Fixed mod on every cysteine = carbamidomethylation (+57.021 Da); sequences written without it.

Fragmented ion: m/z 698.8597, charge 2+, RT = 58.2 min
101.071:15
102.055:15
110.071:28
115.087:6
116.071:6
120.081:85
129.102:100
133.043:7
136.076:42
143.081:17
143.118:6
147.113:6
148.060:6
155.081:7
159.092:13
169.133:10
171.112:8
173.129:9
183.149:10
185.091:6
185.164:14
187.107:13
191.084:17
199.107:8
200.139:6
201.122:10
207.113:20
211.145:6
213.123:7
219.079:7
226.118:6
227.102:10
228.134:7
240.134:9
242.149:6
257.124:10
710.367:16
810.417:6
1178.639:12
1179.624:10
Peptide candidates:
- SMGGLQISSFKLE: 90%
PTMs: none
Monoisotopic mass: 1395.7068 Da
Precursor error: -1.4 ppm
Explained intensity: 30%
Bond coverage: 3 of 12
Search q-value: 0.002
Protein: Galectin-2 (Lgals2, Q9CQW5)
Protein's organism: Mus musculus
Observed mass: 1395.705 Da
Order not shown by the fragments: S1-M2, G3-I7, S8-L12
Fragment assignments:
101.071 immonium Q
102.055 immonium E
120.081 immonium F
148.060 y1+
191.084 a2+
219.079 b2+
228.134 int(GGL)
710.367 y6+
1178.639 y11+

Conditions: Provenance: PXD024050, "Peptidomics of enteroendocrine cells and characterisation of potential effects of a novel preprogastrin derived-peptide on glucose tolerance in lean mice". The sample under study is from Mus musculus. There was no protease digestion in this experiment. Note that the instrument was Q Exactive.